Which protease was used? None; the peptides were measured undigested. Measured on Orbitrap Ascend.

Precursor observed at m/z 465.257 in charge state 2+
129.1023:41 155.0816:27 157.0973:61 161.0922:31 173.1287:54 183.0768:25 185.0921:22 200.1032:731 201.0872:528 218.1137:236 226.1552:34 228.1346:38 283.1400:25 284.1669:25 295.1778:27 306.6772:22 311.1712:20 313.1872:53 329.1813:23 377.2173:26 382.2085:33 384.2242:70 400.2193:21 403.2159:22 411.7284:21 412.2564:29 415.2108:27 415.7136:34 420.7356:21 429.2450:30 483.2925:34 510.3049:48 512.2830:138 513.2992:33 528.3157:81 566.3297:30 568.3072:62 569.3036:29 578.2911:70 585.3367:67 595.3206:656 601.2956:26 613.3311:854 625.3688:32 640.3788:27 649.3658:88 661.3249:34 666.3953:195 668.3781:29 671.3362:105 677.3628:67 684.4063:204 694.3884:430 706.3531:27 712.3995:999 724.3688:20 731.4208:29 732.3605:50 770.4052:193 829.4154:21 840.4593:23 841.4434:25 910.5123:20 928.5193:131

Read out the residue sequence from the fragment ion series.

The 2+ precursor at m/z 465.257 corresponds to a neutral mass of 928.499 Da.

b ladder, starting at 1.007 for a proton, read from the N-terminus:
b2 185.0921: +184.0848 = a mass that would fit P + S
b3 313.1872: +128.0951 = K
b4 384.2242: +71.0370 = A
b5 512.2830: +128.0588 = Q
b6 613.3311: +101.0481 = T
b7 712.3995: +99.0684 = V
b8 840.4593: +128.0598 = Q
Last b ion to MH+ minus water: 71.04 = A

What the steps support is <184.0848>KAQTVQA; they leave the rest open.

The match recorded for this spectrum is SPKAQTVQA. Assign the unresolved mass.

Gap 184.0848 -> SP (184.085)
Calculated mass 928.498 Da; observed 928.499 Da.

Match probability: 0.99
Assigned peaks: 218.1137 y2 +QA; 185.0921 b2 +SP; 313.1872 b3 +K; 384.2242 b4 +A; 512.2830 b5 +Q; 613.3311 b6 +T; 712.3995 b7 +V; 840.4593 b8 +Q; 420.7356 b8++; 200.1032 y2-H2O; 201.0872 y2-NH3; 400.2193 y4-H2O; 295.1778 b3-H2O; 595.3206 b6-H2O; 694.3884 b7-H2O; 411.7284 b8-H2O++; 157.0973 a2; 585.3367 a6; 684.4063 a7; 226.1552 internal PK; 228.1346 internal VQ; 311.1712 internal QTV-H2O; 329.1813 internal QTV; 429.2450 internal KAQT; 625.3688 internal PKAQTV